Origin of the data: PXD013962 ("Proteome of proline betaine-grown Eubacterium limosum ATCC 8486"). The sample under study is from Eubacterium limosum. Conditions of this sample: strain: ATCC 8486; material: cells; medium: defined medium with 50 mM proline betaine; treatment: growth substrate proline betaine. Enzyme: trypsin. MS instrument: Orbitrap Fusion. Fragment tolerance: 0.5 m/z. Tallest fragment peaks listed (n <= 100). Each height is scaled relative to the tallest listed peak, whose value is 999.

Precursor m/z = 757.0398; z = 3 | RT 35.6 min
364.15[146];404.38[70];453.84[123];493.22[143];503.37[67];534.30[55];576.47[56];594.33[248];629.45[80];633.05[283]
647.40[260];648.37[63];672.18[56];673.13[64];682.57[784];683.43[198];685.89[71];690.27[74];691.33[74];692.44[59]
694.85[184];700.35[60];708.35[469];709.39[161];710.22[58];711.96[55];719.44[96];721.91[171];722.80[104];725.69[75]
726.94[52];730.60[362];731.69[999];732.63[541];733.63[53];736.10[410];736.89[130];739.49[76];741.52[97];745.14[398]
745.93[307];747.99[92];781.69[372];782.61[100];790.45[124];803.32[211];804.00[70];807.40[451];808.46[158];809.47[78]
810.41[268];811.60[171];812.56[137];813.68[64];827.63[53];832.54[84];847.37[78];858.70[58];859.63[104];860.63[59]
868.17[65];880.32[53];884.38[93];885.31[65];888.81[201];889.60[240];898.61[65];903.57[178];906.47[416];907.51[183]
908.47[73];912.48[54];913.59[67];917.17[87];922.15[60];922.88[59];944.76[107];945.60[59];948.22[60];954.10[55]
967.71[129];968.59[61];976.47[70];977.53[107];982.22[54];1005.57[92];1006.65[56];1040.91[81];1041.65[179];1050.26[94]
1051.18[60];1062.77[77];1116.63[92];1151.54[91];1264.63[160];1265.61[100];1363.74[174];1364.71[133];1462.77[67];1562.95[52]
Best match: VAFTDIYPEDLVVVNTEGC[Carbamidomethyl]K
Conf.: very high
Could also be: none
Calculated monoisotopic mass: 2268.0984 Da; Precursor mass error: -0.4 ppm; Cleavages seen: 14 of 19; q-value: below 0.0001
Interpreted peaks: b13 2+ = 731.69; b12 2+ = 682.57; y6 = 708.35; y7 = 807.40; y8 = 906.47; b14 2+ = 781.69; y13 2+ = 730.60; b11 2+ = 633.05; b7 = 810.41; b6 = 647.40; y5 = 594.33; b12 = 1363.74; b7 M+1 = 811.60; y6 M+1 = 709.39; b11 = 1264.63; y7 M+1 = 808.46; y3 = 364.15; y4 = 493.22; b12 M+1 = 1364.71; y17-H2O 2+ = 967.71; y7-NH3 = 790.45; y8 2+ = 453.84; b17-H2O 2+ = 944.76; y15-H2O 2+ = 859.63; b11 M+1 = 1265.61; y18 2+ = 1050.26; y9 = 1005.57; b10 = 1151.54; y16-H2O 2+ = 917.17; b6-H2O = 629.45; y6-NH3 = 691.33; y6-H2O = 690.27; y7 2+ = 404.38; y17 2+ = 976.47; b13 = 1462.77; y9 2+ = 503.37; b6 M+1 = 648.37; y9 M+1 = 1006.65; b5 = 534.30; b18 2+ = 982.22